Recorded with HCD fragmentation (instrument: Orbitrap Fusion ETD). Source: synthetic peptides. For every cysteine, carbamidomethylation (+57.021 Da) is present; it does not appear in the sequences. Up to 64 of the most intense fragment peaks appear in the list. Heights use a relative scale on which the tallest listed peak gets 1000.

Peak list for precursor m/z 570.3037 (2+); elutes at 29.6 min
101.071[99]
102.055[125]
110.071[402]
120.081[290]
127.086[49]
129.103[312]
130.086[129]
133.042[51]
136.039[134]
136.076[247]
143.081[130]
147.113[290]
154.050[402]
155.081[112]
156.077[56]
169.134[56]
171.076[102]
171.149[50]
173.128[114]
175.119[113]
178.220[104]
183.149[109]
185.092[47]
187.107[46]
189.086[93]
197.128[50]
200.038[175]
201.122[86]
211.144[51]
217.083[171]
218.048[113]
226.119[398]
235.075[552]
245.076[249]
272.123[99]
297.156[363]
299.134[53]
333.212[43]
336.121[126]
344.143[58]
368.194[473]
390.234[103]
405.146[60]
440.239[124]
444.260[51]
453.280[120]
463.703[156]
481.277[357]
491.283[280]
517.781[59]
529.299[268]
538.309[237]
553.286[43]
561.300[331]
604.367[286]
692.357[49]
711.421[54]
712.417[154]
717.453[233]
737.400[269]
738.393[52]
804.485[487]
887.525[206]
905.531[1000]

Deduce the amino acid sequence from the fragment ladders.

The precursor at m/z 570.3037 with charge 2+ has a neutral mass of 1138.593 Da.

From the C-terminus, the y series, with water plus one proton (19.018) as its origin:
y1 147.113: +128.095 = K
y? 333.212: +186.099 = tentatively W, or S + V, order unknown
y? 390.234: +57.022 = G
y? 491.283: +101.049 = T
y? 604.367: +113.084 = L/I
y? 717.453: +113.086 = L/I
y? 804.485: +87.032 = S
y? 905.531: +101.046 = T
Step from the final y ion to the whole peptide (MH+): 234.07 = tentatively M(+15.99) + S, order unknown

The b-ion series, read from the N-terminus, with a start of 1.007 (one proton):
b2 235.075: +234.068 = tentatively M(+15.99) + S, order unknown
b3 336.121: +101.046 = T

Sequence with mass gaps: [gap 234.068]TSLLTG[gap 186.099]K. Each L may be isoleucine.

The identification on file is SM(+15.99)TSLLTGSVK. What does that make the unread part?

234.068 = SM(+15.99) (calculated 234.067)
186.099 = SV (calculated 186.100)
Calculated mass 1138.590 Da; observed 1138.593 Da.

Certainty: 99%
Fragment ions:
m/z 905.531: y9
m/z 235.075: b2
m/z 804.485: y8
m/z 561.300: precursor-18(2+)
m/z 129.103: y1-18
m/z 147.113: y1
m/z 604.367: y6
m/z 491.283: y5
m/z 538.309: precursor-64(2+)
m/z 717.453: y7
m/z 887.525: y9-18
m/z 130.086: y1-17
m/z 336.121: b3
m/z 390.234: y4
m/z 171.076: b2-64
m/z 272.123: b3-64
m/z 405.146: b4-18
m/z 517.781: y10-18(2+)
m/z 444.260: y9-18(2+)
m/z 333.212: y3